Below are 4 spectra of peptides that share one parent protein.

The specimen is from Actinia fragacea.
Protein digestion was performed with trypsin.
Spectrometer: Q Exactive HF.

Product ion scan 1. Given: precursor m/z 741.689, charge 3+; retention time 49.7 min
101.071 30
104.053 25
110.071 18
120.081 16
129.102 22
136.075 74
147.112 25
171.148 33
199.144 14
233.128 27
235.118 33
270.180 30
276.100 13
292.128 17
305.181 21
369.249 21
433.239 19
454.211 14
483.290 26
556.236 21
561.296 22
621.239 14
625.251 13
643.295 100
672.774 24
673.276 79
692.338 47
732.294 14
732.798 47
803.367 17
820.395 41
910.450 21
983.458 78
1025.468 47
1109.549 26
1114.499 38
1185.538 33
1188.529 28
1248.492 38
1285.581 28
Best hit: IGVVNPSDQQAMYQMQQSAK
Conf.: 0.99
Peak identities: [(983.458, "y8"), (136.075, "Imm-Y"), (692.338, "y6"), (820.395, "y7"), (1114.499, "y9"), (1185.538, "y10"), (171.148, "int. VV-CO"), (101.071, "Imm-Q"), (270.180, "b3"), (483.290, "b5"), (1109.549, "b11"), (104.053, "Imm-M"), (147.112, "y1"), (129.102, "y1-H2O"), (561.296, "y5"), (305.181, "y3"), (369.249, "b4"), (556.236, "int. PSDQQ"), (433.239, "y4"), (292.128, "int. YQ"), (803.367, "y7-NH3"), (199.144, "int. VV")]

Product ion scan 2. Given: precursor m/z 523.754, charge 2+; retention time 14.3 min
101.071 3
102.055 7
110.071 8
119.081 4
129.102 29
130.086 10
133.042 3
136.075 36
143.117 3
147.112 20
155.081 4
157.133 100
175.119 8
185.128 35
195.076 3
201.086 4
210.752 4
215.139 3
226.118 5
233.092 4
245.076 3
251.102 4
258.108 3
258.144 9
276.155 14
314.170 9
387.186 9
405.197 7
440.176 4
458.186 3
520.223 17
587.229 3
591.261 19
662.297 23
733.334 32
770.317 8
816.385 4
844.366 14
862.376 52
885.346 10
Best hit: AIEAAADEEK
Conf.: 0.99
Peak identities: [(157.133, "a2"), (862.376, "y8"), (185.128, "b2"), (733.334, "y7"), (129.102, "y1-H2O"), (662.297, "y6"), (147.112, "y1"), (591.261, "y5"), (520.223, "y4"), (276.155, "y2"), (844.366, "y8-H2O"), (130.086, "y1-NH3"), (258.144, "y2-H2O"), (314.170, "b3"), (387.186, "y3-H2O"), (405.197, "y3"), (102.055, "Imm-E"), (201.086, "int. EA"), (245.076, "int. DE"), (258.108, "int. AAD")]

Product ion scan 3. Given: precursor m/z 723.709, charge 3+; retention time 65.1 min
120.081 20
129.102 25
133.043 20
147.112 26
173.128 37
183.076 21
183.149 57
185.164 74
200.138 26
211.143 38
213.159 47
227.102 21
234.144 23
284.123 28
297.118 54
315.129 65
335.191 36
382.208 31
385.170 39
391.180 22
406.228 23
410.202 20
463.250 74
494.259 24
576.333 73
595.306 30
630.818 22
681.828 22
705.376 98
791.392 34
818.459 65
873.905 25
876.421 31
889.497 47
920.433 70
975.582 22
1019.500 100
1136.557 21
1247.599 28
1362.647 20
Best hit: LVPLPGETPESC[Carbamidomethyl]ALELGATSK
Conf.: 0.99
Peak identities: [(1019.500, "y20-H2O++"), (705.376, "y7"), (463.250, "y5"), (185.164, "a2"), (576.333, "y6"), (818.459, "y8"), (183.149, "int. PL-CO"), (213.159, "b2"), (889.497, "y9"), (385.170, "int. PGET"), (211.143, "int. PL"), (335.191, "y3"), (595.306, "int. PLPGET"), (1247.599, "y12-H2O"), (284.123, "int. PGE"), (147.112, "y1"), (873.905, "y17++"), (129.102, "y1-H2O"), (494.259, "int. PLPGE"), (234.144, "y2"), (406.228, "y4"), (681.828, "y13++"), (1136.557, "y11"), (227.102, "int. PE"), (1362.647, "y13"), (133.043, "Imm-C(cam)")]
Looks chimeric with: EANIVETWIDEK, 2+, precursor 723.86. Ions: b3 315.129, y3 391.180, y6 791.392, y7 920.433

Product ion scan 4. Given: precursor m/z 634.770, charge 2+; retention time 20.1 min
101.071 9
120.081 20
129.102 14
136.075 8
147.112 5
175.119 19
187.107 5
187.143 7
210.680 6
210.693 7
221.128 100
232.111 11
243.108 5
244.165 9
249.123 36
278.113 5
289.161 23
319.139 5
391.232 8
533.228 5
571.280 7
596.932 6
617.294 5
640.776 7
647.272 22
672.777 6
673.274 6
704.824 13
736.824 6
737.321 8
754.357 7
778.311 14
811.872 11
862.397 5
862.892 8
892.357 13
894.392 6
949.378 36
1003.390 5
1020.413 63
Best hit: TFAGNMNEDNR
Conf.: 0.99
Peak identities: [(221.128, "a2"), (1020.413, "y9"), (949.378, "y8"), (249.123, "b2"), (289.161, "y2"), (647.272, "y5"), (120.081, "Imm-F"), (175.119, "y1"), (778.311, "y6"), (892.357, "y7"), (533.228, "y4"), (243.108, "int. AGN"), (1003.390, "y9-NH3")]

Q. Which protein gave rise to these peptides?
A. Talin-2-like (LOC116304195, A0A6P8IU60, Actinia tenebrosa).